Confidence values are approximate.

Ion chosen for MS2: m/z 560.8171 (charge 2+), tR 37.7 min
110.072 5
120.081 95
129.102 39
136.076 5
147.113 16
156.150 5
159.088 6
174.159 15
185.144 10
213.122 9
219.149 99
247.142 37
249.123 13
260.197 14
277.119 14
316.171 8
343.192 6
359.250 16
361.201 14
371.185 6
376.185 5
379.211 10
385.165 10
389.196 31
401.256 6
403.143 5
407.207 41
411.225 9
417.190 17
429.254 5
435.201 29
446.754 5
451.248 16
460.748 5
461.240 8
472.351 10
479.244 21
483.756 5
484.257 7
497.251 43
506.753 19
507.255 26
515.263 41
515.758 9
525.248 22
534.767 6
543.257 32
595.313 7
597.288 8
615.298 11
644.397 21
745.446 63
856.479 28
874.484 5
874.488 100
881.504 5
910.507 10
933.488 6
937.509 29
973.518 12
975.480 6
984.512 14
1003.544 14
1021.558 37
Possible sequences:
1. VFETGDIVLK	0.99
Elemental formula: C52H85N11O16
Theoretical neutral mass: 1119.6176 Da
Explained intensity: 49%
Backbone bonds with an ion: 7 of 9
Observed mass: 1119.620 Da
Order not shown by the fragments: G5-D6, I7-V8
Peaks accounted for:
110.072 5 ?
120.081 95 imm(F)
129.102 39 y1-H2O
136.076 5 ?
147.113 16 y1
156.150 5 ?
159.088 6 ?
174.159 15 ?
185.144 10 ?
213.122 9 ?
219.149 99 a2
247.142 37 b2
249.123 13 internal FE-CO
260.197 14 y2
277.119 14 internal FE
316.171 8 ?
343.192 6 ?
359.250 16 ?
361.201 14 ?
371.185 6 ?
376.185 5 b3
379.211 10 ?
385.165 10 ?
389.196 31 ?
401.256 6 ?
403.143 5 internal ETGD
407.207 41 ?
411.225 9 ?
417.190 17 ?
429.254 5 ?
435.201 29 ?
446.754 5 ?
451.248 16 ?
460.748 5 ?
461.240 8 ?
472.351 10 y4
479.244 21 ?
483.756 5 ?
484.257 7 ?
497.251 43 ?
506.753 19 ?
507.255 26 ?
515.263 41 ?
515.758 9 ?
525.248 22 ?
534.767 6 ?
543.257 32 ?
595.313 7 ?
597.288 8 ?
615.298 11 ?
644.397 21 y6
745.446 63 y7
856.479 28 y8-H2O
874.484 5 ?
874.488 100 y8
881.504 5 ?
910.507 10 ?
933.488 6 ?
937.509 29 ?
973.518 12 ?
975.480 6 ?
984.512 14 ?
1003.544 14 y9-H2O
1021.558 37 y9

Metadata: Proteolysis: trypsin.